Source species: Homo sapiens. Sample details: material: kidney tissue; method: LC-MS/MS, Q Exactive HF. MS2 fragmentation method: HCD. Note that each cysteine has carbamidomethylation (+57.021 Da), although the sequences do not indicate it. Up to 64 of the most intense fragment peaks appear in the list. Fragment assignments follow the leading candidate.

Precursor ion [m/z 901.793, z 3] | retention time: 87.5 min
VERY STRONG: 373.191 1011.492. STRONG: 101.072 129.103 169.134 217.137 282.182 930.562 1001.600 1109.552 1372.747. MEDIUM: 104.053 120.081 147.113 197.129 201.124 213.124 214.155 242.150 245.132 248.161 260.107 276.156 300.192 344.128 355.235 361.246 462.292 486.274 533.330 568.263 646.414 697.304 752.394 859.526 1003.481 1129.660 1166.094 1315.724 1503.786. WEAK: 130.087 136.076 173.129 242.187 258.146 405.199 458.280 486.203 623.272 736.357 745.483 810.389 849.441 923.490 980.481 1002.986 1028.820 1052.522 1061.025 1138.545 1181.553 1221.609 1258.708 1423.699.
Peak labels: 147.113 -> y1, 276.156 -> y2, 405.199 -> y3, 568.263 -> y4, 697.304 -> y5, 810.389 -> y6, 1052.522 -> y8, 1181.553 -> y9, 1423.699 -> y11, 1011.492 -> y17^2+, 1061.025 -> y18^2+, 1109.552 -> y19^2+, 1166.094 -> y20^2+, 245.132 -> b2, 373.191 -> b3, 486.274 -> b4, 129.103 -> y1-H2O, 130.087 -> y1-NH3, 258.146 -> y2-H2O, 1002.986 -> y17-NH3^2+, 1221.609 -> y21-NH3^2+, 217.137 -> a2, 458.280 -> a4, 344.128 -> internal PMD, 486.203 -> internal PMDAA, 101.072 -> immonium Q, 104.053 -> immonium M, 136.076 -> immonium Y, 1003.481 -> y17-NH3^2+ iso1
Rank 1: IMQLPVPMDAALNKEELLEYEEK
ID confidence: 0.99
Alternatives: -
Modifications: none; Theoretical neutral mass: 2702.3547 Da; Cleavages seen: 14 of 22; From protein: Ubiquitin carboxyl-terminal hydrolase 5 (USP5, P45974); Protein positions: 486-508; Neutral mass: 2702.357 Da; Residues the ladder does not order: I1-M2, P7-L12, N13-K14, E16-L17